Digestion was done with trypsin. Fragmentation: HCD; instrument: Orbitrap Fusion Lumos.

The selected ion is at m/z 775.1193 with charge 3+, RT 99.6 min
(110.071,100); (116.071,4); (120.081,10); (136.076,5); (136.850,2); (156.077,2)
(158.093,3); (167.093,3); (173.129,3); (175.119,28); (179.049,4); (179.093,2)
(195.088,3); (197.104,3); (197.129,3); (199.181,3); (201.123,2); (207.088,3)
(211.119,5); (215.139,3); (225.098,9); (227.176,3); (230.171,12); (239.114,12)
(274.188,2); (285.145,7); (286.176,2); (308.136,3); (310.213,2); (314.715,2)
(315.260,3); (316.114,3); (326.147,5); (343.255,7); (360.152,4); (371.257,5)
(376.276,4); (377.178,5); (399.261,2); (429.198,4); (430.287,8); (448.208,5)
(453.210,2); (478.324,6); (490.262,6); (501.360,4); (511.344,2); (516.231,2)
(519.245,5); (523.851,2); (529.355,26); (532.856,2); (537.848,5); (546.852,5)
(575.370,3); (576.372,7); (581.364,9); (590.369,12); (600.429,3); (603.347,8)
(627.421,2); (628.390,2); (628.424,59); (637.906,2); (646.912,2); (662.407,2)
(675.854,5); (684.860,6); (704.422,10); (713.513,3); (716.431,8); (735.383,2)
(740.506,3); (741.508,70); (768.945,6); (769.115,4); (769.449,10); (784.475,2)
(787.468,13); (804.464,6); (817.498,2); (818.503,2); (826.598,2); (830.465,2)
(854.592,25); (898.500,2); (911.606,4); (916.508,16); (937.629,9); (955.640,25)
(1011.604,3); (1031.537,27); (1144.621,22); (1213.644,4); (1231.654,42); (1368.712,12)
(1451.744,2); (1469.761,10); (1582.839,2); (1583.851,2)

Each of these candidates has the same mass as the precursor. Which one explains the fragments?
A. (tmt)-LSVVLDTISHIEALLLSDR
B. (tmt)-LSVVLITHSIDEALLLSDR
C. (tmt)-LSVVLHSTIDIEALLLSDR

B = (tmt)-LSVVLITHSIDEALLLSDR.

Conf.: confident
Assigned peaks:
110.071 → H immonium
158.093 → y1-NH3
173.129 → internal SI-CO
175.119 → y1
197.104 → internal HS-CO
197.129 → internal IT-H2O
199.181 → internal LI-CO
201.123 → internal SI
207.088 → internal HS-H2O
211.119 → internal TH-CO
215.139 → internal IT
225.098 → internal HS
227.176 → internal LI
230.171 → tag ion
239.114 → internal TH
286.176 → internal SVV
308.136 → internal THS-H2O
315.260 → a1
316.114 → internal DEA
326.147 → internal THS
343.255 → b1
360.152 → y3-NH3
377.178 → y3
399.261 → internal SVVL
429.198 → internal IDEA
430.287 → b2
453.210 → internal HSID
490.262 → y4
501.360 → a3
511.344 → b3-H2O
529.355 → b3
537.848 → b8-H2O 2+
546.852 → b8 2+
581.364 → b9-H2O 2+
590.369 → b9 2+
600.429 → a4
603.347 → y5
628.424 → b4
637.906 → b10-H2O 2+
646.912 → b10 2+
675.854 → y12-H2O 2+
684.860 → y12 2+
704.422 → b11 2+
713.513 → a5
716.431 → y6
735.383 → y13 2+
741.508 → b5
768.945 → b12 2+
769.115 → precursor-H2O 3+
769.449 → precursor-NH3 3+
787.468 → y7
804.464 → b13 2+
826.598 → a6
854.592 → b6
898.500 → y8-H2O
916.508 → y8
937.629 → b7-H2O
955.640 → b7
1031.537 → y9
1144.621 → y10
1213.644 → y11-H2O
1231.654 → y11
1368.712 → y12
1451.744 → y13-H2O
1469.761 → y13
1582.839 → y14
1583.851 → y14 isotope